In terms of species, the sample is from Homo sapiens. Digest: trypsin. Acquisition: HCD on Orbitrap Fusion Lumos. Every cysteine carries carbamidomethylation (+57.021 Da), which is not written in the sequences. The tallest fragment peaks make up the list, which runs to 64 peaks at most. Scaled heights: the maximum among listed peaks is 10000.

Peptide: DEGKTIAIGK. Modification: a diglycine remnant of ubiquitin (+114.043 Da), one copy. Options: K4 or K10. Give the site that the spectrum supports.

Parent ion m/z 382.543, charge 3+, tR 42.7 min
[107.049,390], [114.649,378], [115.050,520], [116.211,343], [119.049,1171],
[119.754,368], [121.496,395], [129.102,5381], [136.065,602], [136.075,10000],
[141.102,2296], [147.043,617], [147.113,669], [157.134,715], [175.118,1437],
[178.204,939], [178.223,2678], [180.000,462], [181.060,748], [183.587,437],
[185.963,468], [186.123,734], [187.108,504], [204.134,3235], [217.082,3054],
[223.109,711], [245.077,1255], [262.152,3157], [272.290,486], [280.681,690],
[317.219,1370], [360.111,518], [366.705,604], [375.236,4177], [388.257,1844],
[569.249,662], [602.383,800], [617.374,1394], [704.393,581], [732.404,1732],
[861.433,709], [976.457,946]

Modification at K4 explains y(2) at 204.134, y(3) at 317.219 and y(4) at 388.257; modification at K10 does not. Assigned site K4: DEGK(+114.04)TIAIGK.

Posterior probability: 0.99
Fragment annotation: 147.113 y(1), 204.134 y(2), 317.219 y(3), 388.257 y(4), 602.383 y(6), 245.077 b(2), 129.102 y(1)-H2O, 186.123 y(2)-H2O, 187.108 y(2)-NH3, 217.082 a(2)